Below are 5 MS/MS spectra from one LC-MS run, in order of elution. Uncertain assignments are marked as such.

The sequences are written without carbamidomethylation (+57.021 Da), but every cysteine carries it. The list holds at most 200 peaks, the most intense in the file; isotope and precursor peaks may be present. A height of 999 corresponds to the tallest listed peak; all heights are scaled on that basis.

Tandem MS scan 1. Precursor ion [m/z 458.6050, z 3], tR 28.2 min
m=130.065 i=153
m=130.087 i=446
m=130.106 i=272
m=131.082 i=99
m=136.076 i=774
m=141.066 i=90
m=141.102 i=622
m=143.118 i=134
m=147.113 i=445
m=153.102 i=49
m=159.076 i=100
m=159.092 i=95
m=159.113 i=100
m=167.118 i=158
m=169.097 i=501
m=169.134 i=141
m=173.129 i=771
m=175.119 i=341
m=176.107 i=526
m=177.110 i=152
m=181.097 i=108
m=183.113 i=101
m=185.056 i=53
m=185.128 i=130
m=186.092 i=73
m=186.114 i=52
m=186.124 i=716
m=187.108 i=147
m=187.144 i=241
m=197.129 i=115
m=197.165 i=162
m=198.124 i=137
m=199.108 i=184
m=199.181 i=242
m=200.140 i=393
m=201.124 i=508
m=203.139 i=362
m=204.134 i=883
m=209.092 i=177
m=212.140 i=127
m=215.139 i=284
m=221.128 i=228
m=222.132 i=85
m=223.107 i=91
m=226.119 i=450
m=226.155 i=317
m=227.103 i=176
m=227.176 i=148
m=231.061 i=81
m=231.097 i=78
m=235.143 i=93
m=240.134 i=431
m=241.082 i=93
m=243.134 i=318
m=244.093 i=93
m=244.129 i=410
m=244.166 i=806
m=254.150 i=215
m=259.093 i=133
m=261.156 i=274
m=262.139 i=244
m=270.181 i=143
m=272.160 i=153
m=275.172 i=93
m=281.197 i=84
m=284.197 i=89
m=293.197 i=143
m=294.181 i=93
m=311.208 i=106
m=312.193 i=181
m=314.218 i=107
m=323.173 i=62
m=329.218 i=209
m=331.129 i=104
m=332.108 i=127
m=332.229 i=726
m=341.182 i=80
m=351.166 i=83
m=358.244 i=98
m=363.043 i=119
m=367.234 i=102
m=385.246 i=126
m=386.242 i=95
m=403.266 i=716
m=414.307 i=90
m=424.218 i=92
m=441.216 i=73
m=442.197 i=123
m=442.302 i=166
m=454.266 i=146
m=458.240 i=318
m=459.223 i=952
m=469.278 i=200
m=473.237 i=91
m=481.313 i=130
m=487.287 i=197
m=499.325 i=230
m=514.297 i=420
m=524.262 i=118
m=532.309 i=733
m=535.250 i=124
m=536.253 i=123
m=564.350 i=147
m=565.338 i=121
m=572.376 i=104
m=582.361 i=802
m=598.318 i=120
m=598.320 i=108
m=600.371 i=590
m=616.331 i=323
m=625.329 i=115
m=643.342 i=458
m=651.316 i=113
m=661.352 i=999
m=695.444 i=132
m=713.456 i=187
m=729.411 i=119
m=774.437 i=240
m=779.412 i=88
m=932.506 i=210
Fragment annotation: {"130.087": "y1-NH3", "147.113": "y1", "173.129": "a2", "183.113": "b2-H2O", "201.124": "b2", "244.166": "a3", "254.150": "b3-H2O", "272.160": "b3", "311.208": "internal LKS-H2O", "329.218": "internal LKS", "367.234": "b4-H2O", "385.246": "b4", "386.242": "y3-H2O", "514.297": "y4-H2O", "532.309": "y4", "572.376": "a6", "582.361": "b6-H2O", "600.371": "b6", "729.411": "b7", "774.437": "y6"}
Peptide call: ISALKSEIQKEK (prob. 80%)
Precursor neutral mass: 1372.793 Da

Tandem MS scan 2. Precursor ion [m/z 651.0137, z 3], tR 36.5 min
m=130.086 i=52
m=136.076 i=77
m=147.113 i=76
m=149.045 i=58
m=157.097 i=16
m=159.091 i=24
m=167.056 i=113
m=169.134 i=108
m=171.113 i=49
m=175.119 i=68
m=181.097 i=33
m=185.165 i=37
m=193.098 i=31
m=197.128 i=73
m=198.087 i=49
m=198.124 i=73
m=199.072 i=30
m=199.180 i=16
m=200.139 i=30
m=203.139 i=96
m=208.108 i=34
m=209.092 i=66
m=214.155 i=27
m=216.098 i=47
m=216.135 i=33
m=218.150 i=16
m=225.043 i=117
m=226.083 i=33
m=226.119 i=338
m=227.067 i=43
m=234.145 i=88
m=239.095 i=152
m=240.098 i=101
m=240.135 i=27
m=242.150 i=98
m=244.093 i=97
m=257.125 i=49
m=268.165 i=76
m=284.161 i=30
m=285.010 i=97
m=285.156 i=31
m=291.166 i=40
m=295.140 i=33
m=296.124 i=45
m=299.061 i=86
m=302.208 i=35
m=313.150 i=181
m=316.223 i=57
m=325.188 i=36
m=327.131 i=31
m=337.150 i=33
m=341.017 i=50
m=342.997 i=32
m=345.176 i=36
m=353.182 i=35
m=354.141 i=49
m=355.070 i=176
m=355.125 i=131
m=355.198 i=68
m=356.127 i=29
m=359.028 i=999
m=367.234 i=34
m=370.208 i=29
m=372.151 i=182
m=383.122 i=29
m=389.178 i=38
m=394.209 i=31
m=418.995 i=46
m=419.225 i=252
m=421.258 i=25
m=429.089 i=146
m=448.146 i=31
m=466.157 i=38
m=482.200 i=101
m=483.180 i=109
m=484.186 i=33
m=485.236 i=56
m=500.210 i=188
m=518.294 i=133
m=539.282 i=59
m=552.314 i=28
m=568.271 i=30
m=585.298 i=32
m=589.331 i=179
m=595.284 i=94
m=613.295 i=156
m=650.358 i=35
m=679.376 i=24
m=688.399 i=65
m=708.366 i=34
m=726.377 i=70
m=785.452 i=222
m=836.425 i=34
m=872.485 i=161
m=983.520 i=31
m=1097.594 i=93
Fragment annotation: no ion series assigned
Peptide call: not identified
Precursor neutral mass: 1950.019 Da

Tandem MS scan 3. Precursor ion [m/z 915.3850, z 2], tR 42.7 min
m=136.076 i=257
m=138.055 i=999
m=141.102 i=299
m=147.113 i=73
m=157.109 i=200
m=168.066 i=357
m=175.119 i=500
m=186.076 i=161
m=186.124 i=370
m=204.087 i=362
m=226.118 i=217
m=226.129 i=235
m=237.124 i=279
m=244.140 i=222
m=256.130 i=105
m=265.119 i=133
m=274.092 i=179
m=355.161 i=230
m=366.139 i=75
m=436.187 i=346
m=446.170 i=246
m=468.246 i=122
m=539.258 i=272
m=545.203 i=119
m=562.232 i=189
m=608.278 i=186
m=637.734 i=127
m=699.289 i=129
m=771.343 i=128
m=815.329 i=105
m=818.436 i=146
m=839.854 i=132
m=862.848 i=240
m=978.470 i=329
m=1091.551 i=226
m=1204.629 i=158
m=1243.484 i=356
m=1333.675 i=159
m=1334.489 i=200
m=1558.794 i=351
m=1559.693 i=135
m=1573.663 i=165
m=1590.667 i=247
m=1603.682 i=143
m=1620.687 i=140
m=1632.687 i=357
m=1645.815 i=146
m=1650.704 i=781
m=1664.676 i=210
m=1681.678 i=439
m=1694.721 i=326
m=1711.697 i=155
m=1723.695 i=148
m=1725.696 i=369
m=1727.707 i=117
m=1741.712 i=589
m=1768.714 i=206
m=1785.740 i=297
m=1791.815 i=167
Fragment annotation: no ion series assigned
Peptide call: no reliable match
Precursor neutral mass: 1828.755 Da

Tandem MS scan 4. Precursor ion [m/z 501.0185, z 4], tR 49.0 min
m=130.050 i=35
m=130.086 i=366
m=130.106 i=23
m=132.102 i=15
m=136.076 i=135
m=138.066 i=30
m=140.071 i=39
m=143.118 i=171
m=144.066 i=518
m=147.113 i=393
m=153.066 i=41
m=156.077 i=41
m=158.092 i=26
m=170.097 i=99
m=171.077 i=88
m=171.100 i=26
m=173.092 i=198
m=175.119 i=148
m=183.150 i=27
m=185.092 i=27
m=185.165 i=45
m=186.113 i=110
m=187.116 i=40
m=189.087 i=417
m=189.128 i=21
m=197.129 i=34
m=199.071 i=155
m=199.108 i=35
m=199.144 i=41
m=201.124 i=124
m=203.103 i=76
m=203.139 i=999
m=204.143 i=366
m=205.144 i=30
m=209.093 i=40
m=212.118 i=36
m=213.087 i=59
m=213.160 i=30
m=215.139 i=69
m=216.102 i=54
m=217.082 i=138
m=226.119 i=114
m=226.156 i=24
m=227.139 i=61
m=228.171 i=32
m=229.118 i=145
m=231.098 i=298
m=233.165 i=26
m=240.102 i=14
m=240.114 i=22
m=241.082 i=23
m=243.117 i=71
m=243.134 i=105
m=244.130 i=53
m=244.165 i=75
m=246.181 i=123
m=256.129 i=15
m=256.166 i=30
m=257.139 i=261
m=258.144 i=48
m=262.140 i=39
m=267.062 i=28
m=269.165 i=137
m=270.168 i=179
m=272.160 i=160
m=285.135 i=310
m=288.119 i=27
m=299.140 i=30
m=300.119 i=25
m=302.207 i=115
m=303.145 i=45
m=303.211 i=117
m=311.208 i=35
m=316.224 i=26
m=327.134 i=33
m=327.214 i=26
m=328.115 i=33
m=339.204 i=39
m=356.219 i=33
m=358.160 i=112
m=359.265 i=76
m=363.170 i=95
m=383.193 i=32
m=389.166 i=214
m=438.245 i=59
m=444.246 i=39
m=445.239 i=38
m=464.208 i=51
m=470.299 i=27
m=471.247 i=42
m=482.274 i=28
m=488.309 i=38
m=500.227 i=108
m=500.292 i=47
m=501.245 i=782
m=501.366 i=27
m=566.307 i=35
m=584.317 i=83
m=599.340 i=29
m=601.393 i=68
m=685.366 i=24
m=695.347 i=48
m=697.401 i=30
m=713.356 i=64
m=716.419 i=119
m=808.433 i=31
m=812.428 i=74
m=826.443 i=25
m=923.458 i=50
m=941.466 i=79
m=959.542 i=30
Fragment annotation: no ion series assigned
Peptide call: not identified
Precursor neutral mass: 2000.045 Da

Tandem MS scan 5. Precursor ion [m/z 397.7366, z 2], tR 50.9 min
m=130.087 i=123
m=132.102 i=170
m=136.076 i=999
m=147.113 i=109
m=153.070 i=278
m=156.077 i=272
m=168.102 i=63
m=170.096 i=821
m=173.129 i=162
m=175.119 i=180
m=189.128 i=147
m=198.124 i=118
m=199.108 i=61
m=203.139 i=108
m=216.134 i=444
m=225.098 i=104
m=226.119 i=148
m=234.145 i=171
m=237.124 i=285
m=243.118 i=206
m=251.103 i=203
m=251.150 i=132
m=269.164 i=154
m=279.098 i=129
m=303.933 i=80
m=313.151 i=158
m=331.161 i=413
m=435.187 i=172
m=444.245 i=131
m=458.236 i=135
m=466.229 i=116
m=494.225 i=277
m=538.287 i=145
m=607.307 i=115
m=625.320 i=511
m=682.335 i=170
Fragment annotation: no ion series assigned
Peptide call: no reliable match
Precursor neutral mass: 793.459 Da

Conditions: organism=Equus caballus. The sample: material: synovial fluid; health: osteochondrosis; extract: ProteoMiner low-abundance protein enrichment, on-bead tryptic digest. Digestion was done with trypsin. Instrument used: Q Exactive.